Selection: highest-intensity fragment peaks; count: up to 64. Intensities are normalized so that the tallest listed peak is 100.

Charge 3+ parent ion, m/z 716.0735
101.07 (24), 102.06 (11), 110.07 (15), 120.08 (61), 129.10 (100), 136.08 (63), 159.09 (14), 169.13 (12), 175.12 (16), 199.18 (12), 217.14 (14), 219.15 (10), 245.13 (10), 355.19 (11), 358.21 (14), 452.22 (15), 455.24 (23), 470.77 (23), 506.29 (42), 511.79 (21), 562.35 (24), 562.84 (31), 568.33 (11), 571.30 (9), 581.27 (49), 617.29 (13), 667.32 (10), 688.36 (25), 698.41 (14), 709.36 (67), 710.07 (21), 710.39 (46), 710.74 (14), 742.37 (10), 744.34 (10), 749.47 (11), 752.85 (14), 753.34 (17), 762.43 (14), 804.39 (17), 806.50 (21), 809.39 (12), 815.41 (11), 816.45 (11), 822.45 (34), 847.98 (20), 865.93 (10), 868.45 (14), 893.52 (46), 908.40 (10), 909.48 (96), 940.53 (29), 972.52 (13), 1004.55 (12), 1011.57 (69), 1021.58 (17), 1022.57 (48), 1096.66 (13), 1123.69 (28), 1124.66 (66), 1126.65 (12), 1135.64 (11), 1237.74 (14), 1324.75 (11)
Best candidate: LMTRPVLEALLSLKEYNR (99%)
Modifications: none
Calculated monoisotopic mass: 2145.1980 Da
Explained intensity: 55%
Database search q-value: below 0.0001
Source protein: Glycosyl transferase family 2 (Amuc_1582, B2ULL5)
Protein's organism: Akkermansia muciniphila
Precursor neutral mass: 2145.199 Da
Residues the ladder does not order: L1-M2, T3-V6, L7-E8, Y16-N17
Assignments: 175.12 y1, 452.22 y3, 581.27 y4, 709.36 y5, 355.19 y5^2, 822.45 y6, 909.48 y7, 455.24 y7^2, 1022.57 y8, 511.79 y8^2, 1135.64 y9, 568.33 y9^2, 245.13 b2, 698.41 b6, 940.53 b8, 470.77 b8^2, 1011.57 b9, 506.29 b9^2, 1124.66 b10, 1237.74 b11, 1324.75 b12, 1004.55 y8-H2O, 217.14 a2, 1096.66 a10, 710.07 precursor-H2O^3, 710.39 precursor-NH3^3, 102.06 immonium E, 136.08 immonium Y

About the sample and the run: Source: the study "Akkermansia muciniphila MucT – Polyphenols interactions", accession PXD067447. Species: Akkermansia muciniphila ATCC BAA-835. Recorded for this sample: strain: MucT (ATCC BAA-835); material: cells; medium: basal medium; treatment: vehicle control; time: 21 h. Enzyme: trypsin. Instrument used: Orbitrap Exploris 480. Fragmentation used: HCD.